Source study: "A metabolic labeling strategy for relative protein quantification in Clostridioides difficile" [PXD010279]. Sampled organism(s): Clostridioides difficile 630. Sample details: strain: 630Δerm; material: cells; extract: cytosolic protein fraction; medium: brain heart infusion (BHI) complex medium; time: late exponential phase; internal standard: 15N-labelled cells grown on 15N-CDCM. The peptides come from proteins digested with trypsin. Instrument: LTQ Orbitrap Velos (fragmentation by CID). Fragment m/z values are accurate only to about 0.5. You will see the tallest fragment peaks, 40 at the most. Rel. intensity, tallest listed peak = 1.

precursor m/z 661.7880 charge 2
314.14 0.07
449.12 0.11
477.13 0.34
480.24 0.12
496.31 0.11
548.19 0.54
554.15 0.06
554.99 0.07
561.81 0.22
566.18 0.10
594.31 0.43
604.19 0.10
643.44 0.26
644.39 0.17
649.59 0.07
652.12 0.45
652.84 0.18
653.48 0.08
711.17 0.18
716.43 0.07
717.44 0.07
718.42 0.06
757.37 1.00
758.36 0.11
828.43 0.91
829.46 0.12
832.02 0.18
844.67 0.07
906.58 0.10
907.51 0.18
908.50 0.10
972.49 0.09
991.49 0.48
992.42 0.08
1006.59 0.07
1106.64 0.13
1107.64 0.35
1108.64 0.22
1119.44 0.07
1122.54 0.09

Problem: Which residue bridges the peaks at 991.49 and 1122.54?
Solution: Measured gap 131.05 versus residue mass 131.04: a match to methionine (M).

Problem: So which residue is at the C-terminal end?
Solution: The residue is lysine (K).

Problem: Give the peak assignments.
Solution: 480.24 y4 | 594.31 y5 | 757.37 y6 | 828.43 y7 | 991.49 y8 | 496.31 y8++ | 1122.54 y9 | 561.81 y9++ | 566.18 b5 | 1119.44 b9 | 314.14 b3-H2O | 477.13 b4-H2O | 548.19 b5-H2O | 972.49 b8-H2O | 652.84 prec-H2O++ | 758.36 y6 iso1 | 829.46 y7 iso1 | 992.42 y8 iso1

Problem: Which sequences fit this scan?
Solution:
  EAMYAYNFEGK [very high]

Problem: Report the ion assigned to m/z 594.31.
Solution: m/z 594.31 corresponds to y5, i.e. the last 5 residues (NFEGK), charge 1+.

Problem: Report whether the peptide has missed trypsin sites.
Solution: Zero missed sites.